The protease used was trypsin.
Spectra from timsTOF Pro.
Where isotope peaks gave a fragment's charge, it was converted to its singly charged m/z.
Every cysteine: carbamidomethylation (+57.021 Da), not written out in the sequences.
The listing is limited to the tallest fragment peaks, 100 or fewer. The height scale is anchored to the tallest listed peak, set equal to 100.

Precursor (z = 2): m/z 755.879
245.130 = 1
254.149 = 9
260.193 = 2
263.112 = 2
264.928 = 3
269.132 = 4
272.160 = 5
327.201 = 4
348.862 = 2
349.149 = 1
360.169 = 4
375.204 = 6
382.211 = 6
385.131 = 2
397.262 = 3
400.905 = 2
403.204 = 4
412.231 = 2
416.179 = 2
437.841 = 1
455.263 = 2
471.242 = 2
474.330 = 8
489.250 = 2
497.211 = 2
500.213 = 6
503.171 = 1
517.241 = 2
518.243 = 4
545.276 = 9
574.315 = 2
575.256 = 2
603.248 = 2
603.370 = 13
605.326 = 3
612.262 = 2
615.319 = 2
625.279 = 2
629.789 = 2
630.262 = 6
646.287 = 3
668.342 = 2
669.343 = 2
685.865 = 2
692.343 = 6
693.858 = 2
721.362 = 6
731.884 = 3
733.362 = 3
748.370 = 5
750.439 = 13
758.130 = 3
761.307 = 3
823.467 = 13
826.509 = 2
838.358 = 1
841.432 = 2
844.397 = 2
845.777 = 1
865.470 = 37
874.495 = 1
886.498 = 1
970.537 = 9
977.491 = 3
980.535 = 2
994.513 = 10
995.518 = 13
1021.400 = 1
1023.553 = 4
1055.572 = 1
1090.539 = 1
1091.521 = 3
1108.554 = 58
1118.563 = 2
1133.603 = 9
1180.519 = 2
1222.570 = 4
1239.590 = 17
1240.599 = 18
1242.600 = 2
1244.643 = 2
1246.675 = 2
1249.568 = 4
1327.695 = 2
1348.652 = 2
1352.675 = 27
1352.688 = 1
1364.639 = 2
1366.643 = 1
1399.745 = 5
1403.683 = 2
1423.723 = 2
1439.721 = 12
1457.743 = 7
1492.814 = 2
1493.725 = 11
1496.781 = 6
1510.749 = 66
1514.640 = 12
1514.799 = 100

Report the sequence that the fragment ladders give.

At charge 2+, a precursor m/z of 755.879 gives a neutral mass of 1509.743 Da.

The y series goes from the C-terminus, and its starting value is water plus a proton (19.018):
y2 260.193: +241.175 = possibly K + L/I
y ion 474.330: +214.137 = possibly L/I + T
y ion 603.370: +129.040 = E
y ion 750.439: +147.069 = F
y ion 865.470: +115.031 = D
y ion 994.513: +129.043 = E
y ion 1108.554: +114.041 = N
y ion 1239.590: +131.036 = M
y ion 1352.675: +113.085 = L/I
y ion 1439.721: +87.046 = S
Last y ion to MH+: 71.03 = A

b series, read from the N-terminus, beginning at a proton (1.007):
b ion 272.160: +271.153 = an open gap
b ion 403.204: +131.044 = M
b ion 517.241: +114.037 = N
b ion 646.287: +129.046 = E
b ion 761.307: +115.020 = D
b ion 1364.639: +603.332 = an open gap
What remains between the final b ion and the whole peptide (MH+, less water)? 128.10 = K

b 1364.639 plus y 260.193 differs from the neutral mass plus two protons by 113.07 = L/I

These steps get as far as ASLMNEDFE<214.137>LK, leaving the gaps open. Any L could be I.

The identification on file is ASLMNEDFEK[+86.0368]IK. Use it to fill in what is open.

K[+86.0368] accounts for the 214.137 gap (calc. 214.132).
Total: 1509.738 Da calculated, 1509.743 Da from the precursor.

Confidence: good
Fragment assignments: b3-H2O (254.15), y2 (260.19), b3 (272.16), a4 (375.20), b4 (403.20), y3 (474.33), y7-NH3 2+ (489.25), b5-NH3 (500.21), b5 (517.24), y4 (603.37), b6 (646.29), y10-NH3 2+ (668.34), y5 (750.44), b7 (761.31), y6 (865.47), y7-NH3 (977.49), y7 (994.51), y7 13C (995.52), y8-H2O (1090.54), y8-NH3 (1091.52), y8 (1108.55), y9-NH3 (1222.57), y9 (1239.59), y9 13C (1240.60), y10 (1352.68), b11 (1364.64), y11 (1439.72), prec (1510.75)